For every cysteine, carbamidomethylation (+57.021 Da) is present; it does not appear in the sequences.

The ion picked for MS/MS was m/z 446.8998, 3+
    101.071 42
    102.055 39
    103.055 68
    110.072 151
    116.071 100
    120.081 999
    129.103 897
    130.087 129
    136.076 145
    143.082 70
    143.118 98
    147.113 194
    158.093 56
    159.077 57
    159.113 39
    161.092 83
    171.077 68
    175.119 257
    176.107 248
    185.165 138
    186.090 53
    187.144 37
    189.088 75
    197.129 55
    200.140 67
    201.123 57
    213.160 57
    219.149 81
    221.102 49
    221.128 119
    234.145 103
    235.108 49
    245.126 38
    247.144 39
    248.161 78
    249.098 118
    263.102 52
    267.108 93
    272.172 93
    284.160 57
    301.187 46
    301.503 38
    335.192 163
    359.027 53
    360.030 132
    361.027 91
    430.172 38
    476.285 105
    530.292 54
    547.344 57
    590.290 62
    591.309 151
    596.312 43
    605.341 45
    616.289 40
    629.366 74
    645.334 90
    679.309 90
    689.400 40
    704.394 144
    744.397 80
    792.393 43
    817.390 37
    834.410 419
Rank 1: FTGAKPFTEGQR 0.90
PTMs: none
Elemental formula: C60H91N17O18
Calculated mass: 1337.6728 Da
Mass error: +3.6 ppm
Cleavages seen: 5 of 11
Neutral mass: 1337.678 Da
Residues whose order the peaks leave open: T2-K5, P6-F7, E9-Q11
Marked peaks:
120.081 → Imm-F
834.410 → y7
175.119 → y1
221.128 → a2
590.290 → y5
158.093 → y1-NH3
596.312 → y11++
101.071 → Imm-Q
102.055 → Imm-E
245.126 → y4++
817.390 → y7-NH3

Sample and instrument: Sample source (organism): Streptomyces peucetius subsp. caesius. Protease for the digest: trypsin. Instrument and fragmentation method: Q Exactive HF, HCD.